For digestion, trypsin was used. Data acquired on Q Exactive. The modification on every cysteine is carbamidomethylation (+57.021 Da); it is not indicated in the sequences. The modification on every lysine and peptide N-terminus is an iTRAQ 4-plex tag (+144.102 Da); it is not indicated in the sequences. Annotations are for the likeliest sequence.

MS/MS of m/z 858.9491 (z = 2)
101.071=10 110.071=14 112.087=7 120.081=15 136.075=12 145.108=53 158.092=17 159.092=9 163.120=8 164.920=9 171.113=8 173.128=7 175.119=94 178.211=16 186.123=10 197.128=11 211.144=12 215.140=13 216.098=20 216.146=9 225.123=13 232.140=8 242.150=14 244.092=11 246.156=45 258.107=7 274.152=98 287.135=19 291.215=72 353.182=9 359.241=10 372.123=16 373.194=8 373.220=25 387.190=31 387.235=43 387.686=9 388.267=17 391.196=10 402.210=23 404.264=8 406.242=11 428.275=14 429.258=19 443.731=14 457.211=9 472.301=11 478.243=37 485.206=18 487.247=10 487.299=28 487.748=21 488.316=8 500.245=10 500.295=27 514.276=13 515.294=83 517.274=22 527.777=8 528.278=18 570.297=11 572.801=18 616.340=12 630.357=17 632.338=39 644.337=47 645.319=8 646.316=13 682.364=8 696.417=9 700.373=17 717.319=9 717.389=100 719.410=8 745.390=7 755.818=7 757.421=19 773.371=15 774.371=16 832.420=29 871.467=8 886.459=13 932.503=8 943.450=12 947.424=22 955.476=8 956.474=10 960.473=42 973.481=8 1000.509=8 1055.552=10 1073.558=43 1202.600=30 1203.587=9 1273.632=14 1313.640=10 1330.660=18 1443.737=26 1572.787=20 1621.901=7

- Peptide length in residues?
  The peptide is 13 residues long.

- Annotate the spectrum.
  175.119	y1 +R
517.274	y4 +NVE
630.357	y5 +L
717.389	y6 +S
832.420	y7 +D
960.473	y8 +Q
1073.558	y9 +L
1202.600	y10 +E
1330.660	y11 +Q
1443.737	y12 +L
274.152	b1 +E
387.235	b2 +L
515.294	b3 +Q
644.337	b4 +E
757.421	b5 +L
1000.509	b7 +QD
158.092	y1-NH3
287.135	y2-NH3
500.245	y4-NH3
943.450	y8-NH3
1055.552	y9-H2O
528.278	y9-H2O^2
1313.640	y11-NH3
246.156	a1
359.241	a2
487.299	a3
616.340	a4
216.098	QD-CO internal
242.150	LQ internal
244.092	QD internal
258.107	QE internal
101.071	immonium Q
112.087	immonium R-NH3
145.108	whole tag

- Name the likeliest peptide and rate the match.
  1. ELQELQDSLNVER, almost certain